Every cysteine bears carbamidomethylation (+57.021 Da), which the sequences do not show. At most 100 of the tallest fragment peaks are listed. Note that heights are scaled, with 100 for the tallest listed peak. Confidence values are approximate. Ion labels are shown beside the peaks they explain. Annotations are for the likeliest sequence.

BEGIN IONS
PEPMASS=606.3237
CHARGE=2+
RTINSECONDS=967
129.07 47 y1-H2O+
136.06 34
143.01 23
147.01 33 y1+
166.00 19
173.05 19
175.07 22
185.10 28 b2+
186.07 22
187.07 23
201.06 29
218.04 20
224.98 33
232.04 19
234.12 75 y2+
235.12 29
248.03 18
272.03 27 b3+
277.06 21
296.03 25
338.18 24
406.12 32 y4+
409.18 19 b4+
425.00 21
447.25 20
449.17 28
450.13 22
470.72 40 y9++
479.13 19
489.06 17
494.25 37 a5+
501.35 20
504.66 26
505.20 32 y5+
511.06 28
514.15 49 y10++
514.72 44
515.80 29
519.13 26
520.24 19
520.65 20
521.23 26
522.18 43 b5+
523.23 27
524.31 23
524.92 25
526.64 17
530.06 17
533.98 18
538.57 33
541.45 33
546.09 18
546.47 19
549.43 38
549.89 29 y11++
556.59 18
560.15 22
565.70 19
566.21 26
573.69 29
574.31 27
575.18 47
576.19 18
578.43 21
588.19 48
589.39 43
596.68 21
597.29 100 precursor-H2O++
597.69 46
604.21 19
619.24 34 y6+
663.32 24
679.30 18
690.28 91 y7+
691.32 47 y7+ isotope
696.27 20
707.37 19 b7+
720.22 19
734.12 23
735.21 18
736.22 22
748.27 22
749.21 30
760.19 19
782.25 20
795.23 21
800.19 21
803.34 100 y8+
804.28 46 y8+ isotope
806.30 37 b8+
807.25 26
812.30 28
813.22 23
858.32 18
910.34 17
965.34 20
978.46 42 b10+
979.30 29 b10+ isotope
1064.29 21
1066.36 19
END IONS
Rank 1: LASHLANVGDSK
ID confidence: almost certain
Modified residues: none | Calculated mass: 1210.6306 Da | Mass error: +1.9 ppm | Share of listed intensity explained: 36% | Neutral mass: 1210.633 Da | Order not fixed by the main ion series: G9-D10

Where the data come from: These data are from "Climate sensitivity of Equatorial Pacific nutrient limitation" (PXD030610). Sample details: organism: marine plankton community; material: filtered near-surface seawater particles. Protease: trypsin. The mass spectrometer was Orbitrap Fusion. Fragment masses are of low resolution, good to about 0.5 m/z.